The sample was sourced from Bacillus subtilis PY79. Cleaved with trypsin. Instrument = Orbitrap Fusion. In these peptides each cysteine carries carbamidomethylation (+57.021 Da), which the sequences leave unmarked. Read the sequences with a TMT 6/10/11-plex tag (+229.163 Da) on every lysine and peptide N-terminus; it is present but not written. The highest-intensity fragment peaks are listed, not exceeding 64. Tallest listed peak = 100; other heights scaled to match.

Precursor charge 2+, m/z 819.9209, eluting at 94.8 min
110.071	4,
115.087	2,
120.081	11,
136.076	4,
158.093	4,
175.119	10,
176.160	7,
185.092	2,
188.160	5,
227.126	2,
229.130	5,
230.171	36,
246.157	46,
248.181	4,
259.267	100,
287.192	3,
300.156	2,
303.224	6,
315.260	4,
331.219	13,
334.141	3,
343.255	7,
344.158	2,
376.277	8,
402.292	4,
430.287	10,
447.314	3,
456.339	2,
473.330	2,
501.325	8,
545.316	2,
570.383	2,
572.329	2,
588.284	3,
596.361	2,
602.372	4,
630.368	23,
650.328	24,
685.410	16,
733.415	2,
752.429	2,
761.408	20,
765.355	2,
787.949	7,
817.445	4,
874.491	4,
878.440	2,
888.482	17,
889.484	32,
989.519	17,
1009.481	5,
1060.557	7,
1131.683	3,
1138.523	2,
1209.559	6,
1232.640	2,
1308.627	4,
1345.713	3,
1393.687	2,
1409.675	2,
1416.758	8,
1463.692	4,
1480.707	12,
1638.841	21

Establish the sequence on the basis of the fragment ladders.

The precursor, m/z 819.9209 with charge state 2+, has neutral mass 1637.827 Da.

y series from the C-terminal end, starting value H2O + H+ (19.018):
y1 175.119: +156.101 = R
y2 246.157: +71.038 = A
y 650.328: +404.171 = an open gap
y 765.355: +115.027 = D
y 878.440: +113.085 = L/I
y 1009.481: +131.041 = M
y 1138.523: +129.042 = E
y 1209.559: +71.036 = A
y 1308.627: +99.068 = V
Subtract the last y ion from the whole peptide (MH+): 330.21 = T with the terminal +229.16

In the b series, reading runs from the N-terminus and begins at a proton (1.007):
b1 331.219: +330.212 = T with the terminal +229.16
b2 430.287: +99.068 = V
b3 501.325: +71.038 = A
b4 630.368: +129.043 = E
b5 761.408: +131.040 = M
b6 874.491: +113.083 = L/I
b7 989.519: +115.028 = D
b8 1060.557: +71.038 = A
b 1393.687: +333.130 = possibly F + W, or M(+15.99) + W
What is left from the last b ion to MH+ less water: 227.14 = possibly A + R, or L/I + N, or Q + V

From these steps alone: TVAEMLDA<gap 333.130>AR. L stands for leucine or isoleucine, which have the same mass.

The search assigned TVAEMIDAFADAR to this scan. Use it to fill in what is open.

333.130: FAD, 333.132 by calculation
Whole peptide: calculated 1637.829 Da, measured 1637.827.

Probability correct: 99%
Peak identities: immonium F 120.081, y_1-NH3 158.093, y_1 175.119, y_2-NH3 229.130, tag ion 230.171, y_2 246.157, internal VAE 300.156, a_1 303.224, b_1 331.219, internal DAF 334.141, y_3-NH3 344.158, a_2 402.292, b_2 430.287, a_3 473.330, b_3 501.325, a_4 602.372, b_4 630.368, y_6 650.328, a_5 733.415, b_5 761.408, y_7 765.355, b_6 874.491, y_8 878.440, b_7 989.519, y_9 1009.481, b_8 1060.557, y_10 1138.523, y_11 1209.559, y_12 1308.627, b_11 1393.687, prec 1638.841